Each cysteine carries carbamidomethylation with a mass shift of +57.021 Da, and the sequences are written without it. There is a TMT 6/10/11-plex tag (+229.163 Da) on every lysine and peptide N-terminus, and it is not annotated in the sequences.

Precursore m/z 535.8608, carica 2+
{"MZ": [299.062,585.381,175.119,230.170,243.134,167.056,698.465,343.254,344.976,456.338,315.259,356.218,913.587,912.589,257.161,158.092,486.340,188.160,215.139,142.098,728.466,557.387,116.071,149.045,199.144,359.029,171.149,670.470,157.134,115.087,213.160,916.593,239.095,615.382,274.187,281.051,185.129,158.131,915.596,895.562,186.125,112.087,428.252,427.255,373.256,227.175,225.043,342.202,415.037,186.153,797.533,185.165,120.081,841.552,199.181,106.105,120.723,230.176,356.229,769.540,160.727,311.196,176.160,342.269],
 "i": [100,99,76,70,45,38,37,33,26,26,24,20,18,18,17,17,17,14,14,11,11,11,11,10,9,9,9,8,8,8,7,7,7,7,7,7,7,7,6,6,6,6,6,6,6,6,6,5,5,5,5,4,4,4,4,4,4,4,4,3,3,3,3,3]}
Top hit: IIEIVVR (0.95)
PTMs: only the fixed ones | Formula: C47[13C]4H92N11[15N]O12 | Theoretical neutral mass: 1069.7062 Da | Error: +0.8 ppm | Backbone bonds with an ion: 6 of 6 | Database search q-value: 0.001 | Observed mass: 1069.707 Da
Explained peaks:
R-17 immonium: 112.087
y1-17: 158.092
y1: 175.119
tag ion: 230.170
y2-17: 257.161
y2: 274.187
a1: 315.259
int(EIV): 342.202
b1: 343.254
int(IEI): 356.218
y3-17: 356.229
y3: 373.256
b2: 456.338
y4: 486.340
a3: 557.387
b3: 585.381
y5: 615.382
a4: 670.470
b4: 698.465
y6: 728.466
a5: 769.540
b5: 797.533

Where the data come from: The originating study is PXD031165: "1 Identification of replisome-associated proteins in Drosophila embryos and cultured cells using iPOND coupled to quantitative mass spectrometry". Source species: Drosophila melanogaster. The peptides come from proteins digested with trypsin. These are HCD spectra.